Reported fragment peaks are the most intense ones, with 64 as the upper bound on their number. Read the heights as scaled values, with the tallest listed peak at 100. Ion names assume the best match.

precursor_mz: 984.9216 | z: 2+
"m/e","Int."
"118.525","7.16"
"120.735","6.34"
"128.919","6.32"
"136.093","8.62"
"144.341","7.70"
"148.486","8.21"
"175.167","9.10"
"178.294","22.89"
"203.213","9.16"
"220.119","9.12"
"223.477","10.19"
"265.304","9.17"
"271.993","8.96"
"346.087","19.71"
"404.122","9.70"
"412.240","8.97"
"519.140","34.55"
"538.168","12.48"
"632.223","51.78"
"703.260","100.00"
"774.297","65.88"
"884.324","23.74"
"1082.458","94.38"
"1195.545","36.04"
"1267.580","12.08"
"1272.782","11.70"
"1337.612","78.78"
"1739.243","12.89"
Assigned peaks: 884.324 -> y_8, 1082.458 -> y_10, 1195.545 -> y_11, 1337.612 -> y_13, 519.140 -> b_4, 632.223 -> b_5, 703.260 -> b_6, 774.297 -> b_7, 346.087 -> internal DDD
Top hit: (+42.01)-MDDDIAALVVDNGSGM(+15.99)C(+57.02)K, 90%
PTMs: acetylation on the N-terminus, oxidation on M16 and carbamidomethylation on C17
Calculated monoisotopic mass: 1967.8275 Da
Precursor error: +0.6 ppm
Organism: Mus musculus
Order not fixed by the main ion series: M1-D4, D11-K18

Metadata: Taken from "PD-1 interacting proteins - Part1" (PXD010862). Species of origin: Mus musculus. Sample details: material: CD4+ effector T cells; extract: Strep-Tactin affinity purification of PD-1 complexes. Enzyme: trypsin. What were the spectra measured on? Orbitrap Fusion Lumos. Fragment m/z values are singly charged equivalents where a charge could be assigned, and as recorded otherwise.